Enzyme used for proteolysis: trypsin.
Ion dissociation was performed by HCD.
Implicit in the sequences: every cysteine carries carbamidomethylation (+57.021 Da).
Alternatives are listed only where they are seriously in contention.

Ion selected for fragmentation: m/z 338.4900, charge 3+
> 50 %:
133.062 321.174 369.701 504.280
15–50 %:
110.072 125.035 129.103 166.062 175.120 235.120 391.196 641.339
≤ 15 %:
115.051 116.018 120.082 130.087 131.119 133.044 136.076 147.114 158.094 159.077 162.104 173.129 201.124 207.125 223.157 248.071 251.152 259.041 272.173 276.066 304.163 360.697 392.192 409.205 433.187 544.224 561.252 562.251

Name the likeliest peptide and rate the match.
1) DCPHISQ(+0.98)R (0.99)

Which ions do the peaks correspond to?
* 110.072 = imm. H
* 133.044 = imm. C(cam)
* 158.094 = y1-NH3
* 173.129 = internal IS-CO
* 175.120 = y1
* 201.124 = internal IS
* 207.125 = internal PH-CO
* 223.157 = internal HI-CO
* 235.120 = internal PH
* 248.071 = a2
* 251.152 = internal HI
* 276.066 = b2
* 304.163 = y2
* 321.174 = y5++
* 360.697 = y6-H2O++
* 369.701 = y6++
* 391.196 = y3
* 504.280 = y4
* 641.339 = y5